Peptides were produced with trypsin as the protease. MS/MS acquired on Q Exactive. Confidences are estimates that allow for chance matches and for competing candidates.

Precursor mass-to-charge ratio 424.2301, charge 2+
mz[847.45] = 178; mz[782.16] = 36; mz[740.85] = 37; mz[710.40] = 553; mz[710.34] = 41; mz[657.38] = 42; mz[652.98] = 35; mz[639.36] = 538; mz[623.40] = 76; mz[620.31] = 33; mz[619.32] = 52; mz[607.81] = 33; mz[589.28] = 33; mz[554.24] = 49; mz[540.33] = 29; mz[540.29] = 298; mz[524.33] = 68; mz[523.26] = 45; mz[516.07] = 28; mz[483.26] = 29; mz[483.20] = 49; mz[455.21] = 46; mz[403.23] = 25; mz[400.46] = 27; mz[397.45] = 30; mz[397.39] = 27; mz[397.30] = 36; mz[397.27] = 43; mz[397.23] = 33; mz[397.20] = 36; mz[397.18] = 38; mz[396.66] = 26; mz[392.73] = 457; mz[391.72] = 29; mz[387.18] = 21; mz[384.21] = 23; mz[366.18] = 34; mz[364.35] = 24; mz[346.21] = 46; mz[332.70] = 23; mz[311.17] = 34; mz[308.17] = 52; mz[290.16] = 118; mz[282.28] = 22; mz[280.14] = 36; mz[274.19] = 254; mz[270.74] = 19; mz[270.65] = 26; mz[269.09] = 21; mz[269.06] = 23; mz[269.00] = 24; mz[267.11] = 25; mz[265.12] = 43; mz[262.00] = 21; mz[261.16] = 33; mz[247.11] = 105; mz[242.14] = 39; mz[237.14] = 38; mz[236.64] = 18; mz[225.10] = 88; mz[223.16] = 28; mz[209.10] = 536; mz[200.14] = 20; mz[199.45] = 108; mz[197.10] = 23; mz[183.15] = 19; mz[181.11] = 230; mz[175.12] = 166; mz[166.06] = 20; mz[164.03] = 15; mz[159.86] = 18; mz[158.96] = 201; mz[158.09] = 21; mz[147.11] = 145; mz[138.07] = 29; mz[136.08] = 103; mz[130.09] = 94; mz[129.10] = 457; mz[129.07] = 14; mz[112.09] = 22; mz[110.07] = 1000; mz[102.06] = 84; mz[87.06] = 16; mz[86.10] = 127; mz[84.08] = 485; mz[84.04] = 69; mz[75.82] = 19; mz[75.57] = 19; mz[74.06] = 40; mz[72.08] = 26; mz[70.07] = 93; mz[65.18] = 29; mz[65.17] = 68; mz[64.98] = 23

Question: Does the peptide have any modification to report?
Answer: No reportable modification.

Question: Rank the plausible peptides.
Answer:
  HAVHEVR, probability 0.99

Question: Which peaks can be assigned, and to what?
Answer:
72.08 → imm V
84.04 → imm E-H2O
102.06 → imm E
110.07 → imm H
112.09 → imm R-NH3
158.09 → y1-NH3
175.12 → y1
181.11 → a2
209.10 → b2
237.14 → internal VH
267.11 → internal HE
270.65 → y4++
274.19 → y2
290.16 → b3-H2O
308.17 → b3
366.18 → internal VHE
403.23 → y3
523.26 → y4-NH3
540.29 → y4
639.36 → y5
710.40 → y6
847.45 → p